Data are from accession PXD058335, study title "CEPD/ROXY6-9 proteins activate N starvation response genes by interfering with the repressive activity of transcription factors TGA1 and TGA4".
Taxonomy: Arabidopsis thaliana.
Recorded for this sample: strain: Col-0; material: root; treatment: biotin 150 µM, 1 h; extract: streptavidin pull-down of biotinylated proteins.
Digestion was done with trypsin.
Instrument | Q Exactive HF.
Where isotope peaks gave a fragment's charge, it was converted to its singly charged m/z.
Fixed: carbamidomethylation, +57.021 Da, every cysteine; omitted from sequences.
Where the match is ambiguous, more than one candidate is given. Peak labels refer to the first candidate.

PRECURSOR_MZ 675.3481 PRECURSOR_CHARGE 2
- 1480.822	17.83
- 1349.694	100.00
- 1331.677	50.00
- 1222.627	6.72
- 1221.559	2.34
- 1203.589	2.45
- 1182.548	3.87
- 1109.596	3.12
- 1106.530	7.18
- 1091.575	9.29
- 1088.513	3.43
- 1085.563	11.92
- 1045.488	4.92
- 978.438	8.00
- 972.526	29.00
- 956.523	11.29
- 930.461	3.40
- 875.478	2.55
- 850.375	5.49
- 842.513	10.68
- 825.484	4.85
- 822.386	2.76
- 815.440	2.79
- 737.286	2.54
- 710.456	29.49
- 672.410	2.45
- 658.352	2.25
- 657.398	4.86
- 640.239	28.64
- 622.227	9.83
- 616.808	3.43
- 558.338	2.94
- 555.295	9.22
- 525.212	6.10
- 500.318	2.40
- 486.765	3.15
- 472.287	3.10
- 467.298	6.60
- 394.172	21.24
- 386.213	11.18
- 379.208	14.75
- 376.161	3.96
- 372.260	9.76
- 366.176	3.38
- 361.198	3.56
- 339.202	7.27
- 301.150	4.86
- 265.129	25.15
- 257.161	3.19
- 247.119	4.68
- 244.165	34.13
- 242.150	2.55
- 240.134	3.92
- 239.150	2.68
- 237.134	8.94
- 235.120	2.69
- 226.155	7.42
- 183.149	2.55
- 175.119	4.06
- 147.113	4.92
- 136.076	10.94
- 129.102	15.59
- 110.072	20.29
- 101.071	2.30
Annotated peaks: y1 +K at 147.113, y2 +P at 244.165, y3 +K at 372.260, y4 +Q at 500.318, y6 +PL at 710.456, y7 +D at 825.484, y8 +M at 956.523, y9 +E at 1085.563, y10 +H at 1222.627, b2 +[Formyl]-VH at 265.129, b3 +E at 394.172, b4 +M at 525.212, b5 +D at 640.239, b6 +P at 737.286, b7 +L at 850.375, b8 +Q at 978.438, b9 +K at 1106.530, b10 +P at 1203.589, y1-18 at 129.102, y2-18 at 226.155, b2-18 at 247.119, b3-18 at 376.161, b5-18 at 622.227, b9-18 at 1088.513, a2 at 237.134, a3 at 366.176, a7 at 822.386, prec at 1349.694, int(LQ) at 242.150, int(QK) at 257.161, int(PLQ) at 339.202, int(PLQK) at 467.298, Imm-Q at 101.071, Imm-H at 110.072
Ranking:
  [Formyl]-VHEMDPLQKPK	0.90
Chemical formula: C59H96N16O18S; Monoisotopic mass: 1348.6809 Da; Precursor error: +0.5 ppm; Measured neutral mass: 1348.682 Da; Residues whose order the peaks leave open: none